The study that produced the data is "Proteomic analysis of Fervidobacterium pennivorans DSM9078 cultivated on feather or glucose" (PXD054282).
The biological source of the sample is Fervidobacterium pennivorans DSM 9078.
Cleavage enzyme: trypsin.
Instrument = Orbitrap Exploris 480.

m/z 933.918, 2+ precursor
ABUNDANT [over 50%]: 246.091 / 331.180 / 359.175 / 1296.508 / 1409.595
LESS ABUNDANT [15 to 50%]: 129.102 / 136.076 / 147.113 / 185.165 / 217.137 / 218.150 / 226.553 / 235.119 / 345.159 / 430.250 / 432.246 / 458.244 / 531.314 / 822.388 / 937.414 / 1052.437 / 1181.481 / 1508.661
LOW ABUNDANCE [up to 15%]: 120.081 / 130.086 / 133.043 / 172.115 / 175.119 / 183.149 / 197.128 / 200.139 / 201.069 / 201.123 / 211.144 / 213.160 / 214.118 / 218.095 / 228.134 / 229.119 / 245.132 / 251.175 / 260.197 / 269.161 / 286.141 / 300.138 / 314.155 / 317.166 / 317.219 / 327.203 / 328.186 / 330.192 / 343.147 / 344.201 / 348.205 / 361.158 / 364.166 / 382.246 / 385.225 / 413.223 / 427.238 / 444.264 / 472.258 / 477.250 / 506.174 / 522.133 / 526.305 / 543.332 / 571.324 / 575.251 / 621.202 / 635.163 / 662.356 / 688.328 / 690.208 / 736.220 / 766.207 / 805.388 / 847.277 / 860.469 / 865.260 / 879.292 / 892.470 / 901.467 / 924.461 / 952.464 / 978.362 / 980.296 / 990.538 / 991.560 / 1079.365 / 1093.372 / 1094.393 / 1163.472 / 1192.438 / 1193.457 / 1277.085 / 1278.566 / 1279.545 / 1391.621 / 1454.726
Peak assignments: [(129.10, "y1-H2O"), (130.09, "y1-NH3"), (133.04, "immonium C(cam)"), (147.11, "y1"), (185.17, "internal-IV-CO"), (200.14, "y2-H2O"), (201.12, "y2-NH3"), (213.16, "internal-IV"), (217.14, "internal-MI-CO"), (218.10, "a3"), (218.15, "y2"), (229.12, "internal-LD"), (245.13, "internal-MI"), (246.09, "b3"), (286.14, "internal-DVA"), (317.22, "y3"), (328.19, "internal-VLD"), (331.18, "a4"), (344.20, "internal-MIV"), (359.18, "b4"), (430.25, "a5"), (432.25, "y4"), (458.24, "b5"), (506.17, "internal-DC[Carbamidomethyl]MV"), (522.13, "internal-DDC[Carbamidomethyl]M"), (531.31, "y5"), (543.33, "a6"), (571.32, "b6"), (662.36, "y6"), (822.39, "y7"), (937.41, "y8"), (1052.44, "y9"), (1163.47, "y10-H2O"), (1181.48, "y10"), (1296.51, "y11"), (1409.60, "y12"), (1508.66, "y13")]
Interpretation: GGMIVLDEDDC[Carbamidomethyl]MVDVAK
Match confidence: very strong
Other possibilities: none in contention
PTMs: carbamidomethylation on C11
Formula: C76H127N19O29S3
Calculated monoisotopic mass: 1865.8209 Da
Explained intensity: 65%
Bond coverage: 14 of 16
Species: Fervidobacterium pennivorans
Precursor neutral mass: 1865.821 Da
Peptide ends: one end was not made by the enzyme